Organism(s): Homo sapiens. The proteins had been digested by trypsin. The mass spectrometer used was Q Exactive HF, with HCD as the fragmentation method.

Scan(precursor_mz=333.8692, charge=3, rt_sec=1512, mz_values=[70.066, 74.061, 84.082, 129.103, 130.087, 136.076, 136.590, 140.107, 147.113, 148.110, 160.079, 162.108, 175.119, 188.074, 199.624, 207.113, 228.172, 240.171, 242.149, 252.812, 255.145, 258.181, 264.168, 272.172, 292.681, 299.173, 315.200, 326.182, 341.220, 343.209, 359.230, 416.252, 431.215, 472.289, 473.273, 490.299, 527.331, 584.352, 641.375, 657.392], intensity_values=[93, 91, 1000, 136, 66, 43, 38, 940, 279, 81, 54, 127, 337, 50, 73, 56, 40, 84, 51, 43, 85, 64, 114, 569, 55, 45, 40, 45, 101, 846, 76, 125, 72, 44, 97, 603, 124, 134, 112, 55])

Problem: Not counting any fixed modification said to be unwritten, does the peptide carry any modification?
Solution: No, none to report.

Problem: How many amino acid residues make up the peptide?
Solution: Residue count: 9.

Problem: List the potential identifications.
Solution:
1. KKDTLAPAR (95%)

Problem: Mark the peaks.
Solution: imm. P 70.066, imm. T 74.061, imm. K-NH3 84.082, b2++ 129.103, y1 175.119, b2-NH3 240.171, y5++ 264.168, y3-NH3 326.182, y3 343.209, b4 473.273, y5 527.331, b6 657.392

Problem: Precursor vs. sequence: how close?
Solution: Since the calculated m/z is 333.8697, the error works out to -1.5 ppm.